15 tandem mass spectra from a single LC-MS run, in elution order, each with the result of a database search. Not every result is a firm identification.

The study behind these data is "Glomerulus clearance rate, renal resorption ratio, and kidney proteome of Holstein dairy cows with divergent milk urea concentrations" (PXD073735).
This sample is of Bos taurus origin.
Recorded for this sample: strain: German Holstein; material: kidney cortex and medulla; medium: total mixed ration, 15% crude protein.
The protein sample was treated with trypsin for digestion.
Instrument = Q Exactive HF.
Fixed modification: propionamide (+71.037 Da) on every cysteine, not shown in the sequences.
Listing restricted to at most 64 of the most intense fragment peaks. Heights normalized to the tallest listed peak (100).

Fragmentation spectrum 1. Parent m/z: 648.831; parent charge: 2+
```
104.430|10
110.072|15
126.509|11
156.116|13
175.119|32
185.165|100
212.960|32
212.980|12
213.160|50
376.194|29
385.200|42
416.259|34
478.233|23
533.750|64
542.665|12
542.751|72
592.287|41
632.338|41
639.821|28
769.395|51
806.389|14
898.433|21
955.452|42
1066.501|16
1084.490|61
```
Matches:
1) LVEGEHTDAAVR (prob. 0.99)
Matched intensity: 88%
Order not fixed by the main ion series: T7-D8, A9-V11
Ion assignments:
y1	175.119
y4	416.259
y6	632.338
y7	769.395
y7 2+	385.200
y8	898.433
y9	955.452
y9 2+	478.233
y10	1084.490
y10 2+	542.751
y11 2+	592.287
b2	213.160
y7-H2O 2+	376.194
y10-H2O	1066.501
y10-H2O 2+	533.750
a2	185.165
parent-H2O 2+	639.821
immonium H	110.072

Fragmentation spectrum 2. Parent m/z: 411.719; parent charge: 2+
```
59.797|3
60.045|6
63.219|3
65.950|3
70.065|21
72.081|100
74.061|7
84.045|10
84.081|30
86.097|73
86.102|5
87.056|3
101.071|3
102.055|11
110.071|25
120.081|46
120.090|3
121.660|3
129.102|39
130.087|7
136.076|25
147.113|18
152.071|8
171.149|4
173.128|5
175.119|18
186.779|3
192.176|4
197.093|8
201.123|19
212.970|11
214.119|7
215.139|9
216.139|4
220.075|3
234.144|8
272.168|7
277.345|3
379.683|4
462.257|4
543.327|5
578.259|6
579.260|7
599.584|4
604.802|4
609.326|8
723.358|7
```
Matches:
1) VNFEVSK (prob. 0.90)
Matched intensity: 51%
Order not fixed by the main ion series: E4-V5
Ion assignments:
y1	147.113
y2	234.144
y4	462.257
y5	609.326
y6	723.358
b2	214.119
y1-H2O	129.102
y1-NH3	130.087
b2-NH3	197.093
immonium S	60.045
immonium V	72.081
immonium E-H2O	84.045
immonium K-NH3	84.081
immonium N	87.056
immonium E	102.055
immonium F	120.081

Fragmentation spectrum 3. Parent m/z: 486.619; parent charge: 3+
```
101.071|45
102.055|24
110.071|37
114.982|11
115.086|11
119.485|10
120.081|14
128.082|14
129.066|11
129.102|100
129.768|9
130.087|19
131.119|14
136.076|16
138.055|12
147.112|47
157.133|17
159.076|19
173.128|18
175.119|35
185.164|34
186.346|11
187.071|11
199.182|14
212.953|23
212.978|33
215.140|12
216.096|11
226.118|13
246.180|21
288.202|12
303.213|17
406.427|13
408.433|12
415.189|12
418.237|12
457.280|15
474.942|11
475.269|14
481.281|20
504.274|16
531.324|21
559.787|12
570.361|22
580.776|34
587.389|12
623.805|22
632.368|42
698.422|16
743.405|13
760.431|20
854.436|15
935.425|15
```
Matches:
1) KLQSLQQTLDRK (prob. 0.99)
Matched intensity: 36%
Order not fixed by the main ion series: K1-S4
Ion assignments:
y1	147.112
y2	303.213
y3	418.237
y4	531.324
y5	632.368
y6	760.431
b4	457.280
b5	570.361
b6	698.422
y1-H2O	129.102
y1-NH3	130.087
y6-NH3	743.405
immonium Q	101.071

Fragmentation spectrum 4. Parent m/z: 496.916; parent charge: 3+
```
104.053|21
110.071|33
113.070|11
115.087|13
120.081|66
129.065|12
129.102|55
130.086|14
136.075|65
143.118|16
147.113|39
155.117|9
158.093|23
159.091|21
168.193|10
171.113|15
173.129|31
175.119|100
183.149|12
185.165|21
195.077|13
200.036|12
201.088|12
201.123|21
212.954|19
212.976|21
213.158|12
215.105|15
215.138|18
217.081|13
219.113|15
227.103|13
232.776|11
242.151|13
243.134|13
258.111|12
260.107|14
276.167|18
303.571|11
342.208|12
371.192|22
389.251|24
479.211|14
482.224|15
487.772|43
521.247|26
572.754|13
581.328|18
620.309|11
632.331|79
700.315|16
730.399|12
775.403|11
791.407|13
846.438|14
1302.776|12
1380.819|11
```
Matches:
1) QELEQTQNELTR (prob. 0.99)
Matched intensity: 24%
Order not fixed by the main ion series: Q1-E2, E4-Q7, N8-E9
Ion assignments:
y1	175.119
y2	276.167
y3	389.251
y5	632.331
b2	258.111
b3	371.192
y1-NH3	158.093
b4-H2O	482.224

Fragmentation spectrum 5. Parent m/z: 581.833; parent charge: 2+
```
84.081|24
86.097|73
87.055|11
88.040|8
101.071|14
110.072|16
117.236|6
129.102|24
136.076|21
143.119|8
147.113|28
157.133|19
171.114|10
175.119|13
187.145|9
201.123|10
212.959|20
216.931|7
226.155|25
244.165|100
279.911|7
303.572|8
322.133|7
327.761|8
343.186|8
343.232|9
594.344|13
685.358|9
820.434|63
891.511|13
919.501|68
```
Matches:
1) (pyro)-QAALARPEVPK (prob. 0.90)
Matched intensity: 69%
Order not fixed by the main ion series: Q1-R6, P7-E8
Ion assignments:
y1	147.113
y2	244.165
y3	343.232
b6	594.344
b8	820.434
b9	919.501
y1-H2O	129.102
y2-H2O	226.155
a9	891.511
immonium K-NH3	84.081
immonium L/I	86.097
immonium Q	101.071

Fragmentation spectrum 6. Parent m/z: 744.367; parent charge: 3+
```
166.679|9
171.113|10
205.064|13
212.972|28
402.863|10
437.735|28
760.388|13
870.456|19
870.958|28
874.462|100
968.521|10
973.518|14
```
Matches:
1) M(ox)GGETPELGLEQVPQDASTKK (prob. 0.60)
Ion assignments:
y8	874.462
y8 2+	437.735
y16 2+	870.456
b2	205.064
y7-NH3	760.388
internal LG	171.113
y16 2+ 13C	870.958

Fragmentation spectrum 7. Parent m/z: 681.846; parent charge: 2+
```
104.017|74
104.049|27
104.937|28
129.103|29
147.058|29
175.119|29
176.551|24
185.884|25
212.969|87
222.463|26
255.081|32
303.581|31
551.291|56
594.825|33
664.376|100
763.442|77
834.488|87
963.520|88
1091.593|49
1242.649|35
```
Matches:
1) CPQEAVIFQTR (prob. 0.99)
Matched intensity: 57%
Order not fixed by the main ion series: F8-T10
Ion assignments:
y1	175.119
y4	551.291
y5	664.376
y6	763.442
y7	834.488
y8	963.520
y9	1091.593
y10 2+	594.825
a1	147.058

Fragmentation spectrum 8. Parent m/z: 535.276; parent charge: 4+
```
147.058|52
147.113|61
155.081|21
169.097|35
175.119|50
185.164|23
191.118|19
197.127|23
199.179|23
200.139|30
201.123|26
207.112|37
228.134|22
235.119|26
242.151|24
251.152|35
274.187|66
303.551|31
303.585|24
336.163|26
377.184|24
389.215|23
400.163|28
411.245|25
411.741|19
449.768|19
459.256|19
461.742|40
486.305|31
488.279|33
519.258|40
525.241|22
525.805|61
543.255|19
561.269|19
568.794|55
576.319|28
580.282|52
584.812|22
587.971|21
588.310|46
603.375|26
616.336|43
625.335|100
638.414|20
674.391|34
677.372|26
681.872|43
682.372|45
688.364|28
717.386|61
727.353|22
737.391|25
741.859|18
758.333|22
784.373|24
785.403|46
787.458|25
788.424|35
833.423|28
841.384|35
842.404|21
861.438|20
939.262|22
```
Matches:
1) QFTPCQLLVDHANNPNKK (prob. 0.90)
Matched intensity: 28%
Order not fixed by the main ion series: Q1-T3, P4-Q6, H11-N14, P15-K17
Ion assignments:
y1	147.113
y4	486.305
y8 2+	461.742
y9 2+	519.258
y10 2+	568.794
y11 2+	625.335
y12 2+	681.872
y15 3+	587.971
b3	377.184
y11-H2O 2+	616.336
y13-NH3 2+	737.391
b6-H2O	758.333
internal PCQ	400.163
y12 2+ 13C	682.372

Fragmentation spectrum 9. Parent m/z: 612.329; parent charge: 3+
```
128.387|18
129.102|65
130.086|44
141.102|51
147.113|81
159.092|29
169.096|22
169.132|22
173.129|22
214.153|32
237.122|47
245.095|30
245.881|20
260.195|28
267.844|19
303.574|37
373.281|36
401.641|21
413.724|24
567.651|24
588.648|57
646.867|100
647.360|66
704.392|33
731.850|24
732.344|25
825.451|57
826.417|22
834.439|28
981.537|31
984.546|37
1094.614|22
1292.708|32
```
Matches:
1) APM(ox)LNPTLGVHEADLLK (prob. 0.99)
Matched intensity: 56%
Order not fixed by the main ion series: M3-N5, P6-T7, G9-V10, H11-D14
Ion assignments:
y1	147.113
y2	260.195
y3	373.281
y7	825.451
y9	981.537
y10	1094.614
y12	1292.708
y12 2+	646.867
y16 3+	588.648
b2	169.096
b14 2+	731.850
y1-H2O	129.102
y1-NH3	130.086
a2	141.102
internal PM(ox)	245.095

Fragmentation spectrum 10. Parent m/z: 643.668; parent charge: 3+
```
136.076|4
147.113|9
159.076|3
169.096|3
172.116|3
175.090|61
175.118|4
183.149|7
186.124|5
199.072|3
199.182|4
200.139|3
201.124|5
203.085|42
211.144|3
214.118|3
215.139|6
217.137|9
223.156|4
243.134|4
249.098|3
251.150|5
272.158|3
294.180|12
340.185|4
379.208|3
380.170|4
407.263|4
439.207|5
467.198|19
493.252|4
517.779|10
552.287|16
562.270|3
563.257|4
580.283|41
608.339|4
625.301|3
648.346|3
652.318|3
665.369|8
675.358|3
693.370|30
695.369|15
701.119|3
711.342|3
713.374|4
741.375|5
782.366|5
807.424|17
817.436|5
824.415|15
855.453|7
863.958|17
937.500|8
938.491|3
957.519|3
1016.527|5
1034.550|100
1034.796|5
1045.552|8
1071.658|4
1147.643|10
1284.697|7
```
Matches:
1) AMLSNQHIPLESSNLFK (prob. 0.99)
Matched intensity: 66%
Order not fixed by the main ion series: A1-M2, S4-Q6, S13-N14
Ion assignments:
y1	147.113
y2	294.180
y3	407.263
y5	608.339
y6	695.369
y7	824.415
y8	937.500
y9	1034.550
y9 2+	517.779
y10	1147.643
y11	1284.697
y14 2+	807.424
y15 2+	863.958
b2	203.085
b7	782.366
y9-H2O	1016.527
y15-NH3 2+	855.453
b12-H2O 2+	652.318
a2	175.090
internal IP-CO	183.149
internal LS	201.124
internal IP	211.144
internal LE-CO	215.139
internal HI-CO	223.156
internal LE	243.134
internal HI	251.150
internal PLE	340.185
internal QHI	379.208
internal NQH	380.170
internal SNQH	467.198
internal NQHI	493.252

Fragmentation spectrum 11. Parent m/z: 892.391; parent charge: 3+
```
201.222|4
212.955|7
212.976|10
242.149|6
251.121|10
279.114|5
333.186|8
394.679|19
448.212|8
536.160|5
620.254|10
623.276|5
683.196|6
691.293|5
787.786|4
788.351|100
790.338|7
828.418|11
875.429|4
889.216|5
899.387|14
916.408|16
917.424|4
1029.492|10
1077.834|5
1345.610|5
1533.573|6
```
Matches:
1) MFSSGIDLM(ox)DM(ox)ASDLLQPAGDDSAR (prob. 0.85)
Matched intensity: 74%
Order not fixed by the main ion series: M1-F2, S3-I6, D7-D14, G20-D21, S23-R25
Ion assignments:
y3	333.186
y4	448.212
y6	620.254
y7	691.293
y8	788.351
y8 2+	394.679
y9	916.408
y10	1029.492
b2	279.114
b6	623.276
b14	1533.573
y9-NH3	899.387
a2	251.121
internal LQ	242.149

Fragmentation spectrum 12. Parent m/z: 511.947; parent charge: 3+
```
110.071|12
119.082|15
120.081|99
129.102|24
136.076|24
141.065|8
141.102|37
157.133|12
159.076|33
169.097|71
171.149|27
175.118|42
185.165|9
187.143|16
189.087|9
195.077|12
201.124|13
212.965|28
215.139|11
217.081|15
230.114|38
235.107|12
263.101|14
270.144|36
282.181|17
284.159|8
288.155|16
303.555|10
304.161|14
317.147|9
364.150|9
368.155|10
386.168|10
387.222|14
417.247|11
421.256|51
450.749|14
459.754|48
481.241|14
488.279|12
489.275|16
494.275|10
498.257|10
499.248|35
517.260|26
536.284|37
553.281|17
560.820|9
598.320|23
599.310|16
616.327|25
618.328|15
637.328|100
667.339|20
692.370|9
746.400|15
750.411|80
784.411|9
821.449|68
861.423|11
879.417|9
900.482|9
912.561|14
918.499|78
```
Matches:
1) TQSSLVPALTDFVR (prob. 0.99)
Matched intensity: 72%
Order not fixed by the main ion series: T1-Q2, S4-L5, F12-V13
Ion assignments:
y1	175.118
y3	421.256
y4	536.284
y5	637.328
y6	750.411
y7	821.449
y8	918.499
y8 2+	459.754
b2	230.114
b3	317.147
b5	517.260
b6	616.327
b8	784.411
y8-H2O	900.482
y8-H2O 2+	450.749
b4-H2O	386.168
b5-H2O	499.248
b6-H2O	598.320
b6-NH3	599.310
internal PA-CO	141.102
internal PA	169.097
internal LT-CO	187.143
internal TD-CO	189.087
internal SL	201.124
internal LT	215.139
internal TD	217.081
internal DF-CO	235.107
internal DF	263.101
internal SSL-H2O	270.144
internal PAL	282.181
internal SSL	288.155
internal TDF	364.150
internal SSLV	387.222
internal PALTD	498.257
immonium F	120.081

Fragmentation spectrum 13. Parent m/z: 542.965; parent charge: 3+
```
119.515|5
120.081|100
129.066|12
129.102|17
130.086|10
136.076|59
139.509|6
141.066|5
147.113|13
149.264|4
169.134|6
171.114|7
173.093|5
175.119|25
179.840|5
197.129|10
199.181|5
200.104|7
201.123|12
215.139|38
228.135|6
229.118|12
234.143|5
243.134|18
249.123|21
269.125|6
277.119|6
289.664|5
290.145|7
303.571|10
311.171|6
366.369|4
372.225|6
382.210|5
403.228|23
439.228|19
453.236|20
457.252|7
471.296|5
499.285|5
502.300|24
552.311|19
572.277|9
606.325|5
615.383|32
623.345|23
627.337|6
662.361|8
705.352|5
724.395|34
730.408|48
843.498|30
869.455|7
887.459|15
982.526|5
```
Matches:
1) AGASLVQLYTALTYR (prob. 0.99)
Matched intensity: 32%
Order not fixed by the main ion series: A1-G2, S4-V6, T13-Y14
Ion assignments:
y1	175.119
y3	439.228
y4	552.311
y5	623.345
y6	724.395
y7	887.459
b2	129.066
b3	200.104
b6	499.285
b7	627.337
y5-NH3	606.325
y7-H2O	869.455
y8-H2O	982.526
y11-NH3 2+	662.361
b4-H2O	269.125
b5-H2O	382.210
immonium Y	136.076
Likely also present: EIIDLVLDR (2+), giving b2 243.134, y2 290.145, y3 403.228, y4 502.300, y5 615.383, y6 730.408

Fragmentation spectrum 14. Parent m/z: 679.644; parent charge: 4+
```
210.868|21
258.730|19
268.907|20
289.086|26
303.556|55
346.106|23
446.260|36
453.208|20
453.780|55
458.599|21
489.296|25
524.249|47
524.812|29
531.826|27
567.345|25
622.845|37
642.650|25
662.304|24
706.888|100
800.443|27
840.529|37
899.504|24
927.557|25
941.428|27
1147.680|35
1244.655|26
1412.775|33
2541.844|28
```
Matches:
1) GVAGALRPLVQAAVPATSESPVLDLKR (prob. 0.60)
Ion assignments:
y7	840.529
y8	927.557
y11 2+	622.845
y13	1412.775
y13 2+	706.888
b11 2+	531.826
b12 2+	567.345

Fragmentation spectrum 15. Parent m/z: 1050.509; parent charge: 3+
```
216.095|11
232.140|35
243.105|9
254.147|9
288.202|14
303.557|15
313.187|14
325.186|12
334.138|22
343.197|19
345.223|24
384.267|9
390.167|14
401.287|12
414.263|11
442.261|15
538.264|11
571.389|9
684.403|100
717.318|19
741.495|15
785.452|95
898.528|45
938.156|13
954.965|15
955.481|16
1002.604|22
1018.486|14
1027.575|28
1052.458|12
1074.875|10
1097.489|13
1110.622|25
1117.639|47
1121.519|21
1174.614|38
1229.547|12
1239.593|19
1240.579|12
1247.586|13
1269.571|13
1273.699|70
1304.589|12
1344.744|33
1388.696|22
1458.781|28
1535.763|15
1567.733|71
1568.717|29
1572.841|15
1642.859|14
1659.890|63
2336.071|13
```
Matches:
1) ALQSTGM(ox)GNSGNLGFYFDVM(ox)EITPEIIGR (prob. 0.90)
Matched intensity: 36%
Order not fixed by the main ion series: A1-Q3, S4-G14, F15-Y16, D18-V19, P24-I26, G28-R29
Ion assignments:
y2	232.140
y3	345.223
y6	684.403
y7	785.452
y8	898.528
y9	1027.575
y10	1174.614
y12	1388.696
y13	1535.763
b3	313.187
b14	1304.589
b13-H2O	1229.547
internal M(ox)EI	390.167
Likely also present: GLTAVSNNAGVDNFGLGLLLR (2+), giving y2 288.202, b4 343.197, y3 401.287, y5 571.389, y7 741.495, y9 1002.604, y10 1117.639, y15 1572.841, y16 1659.890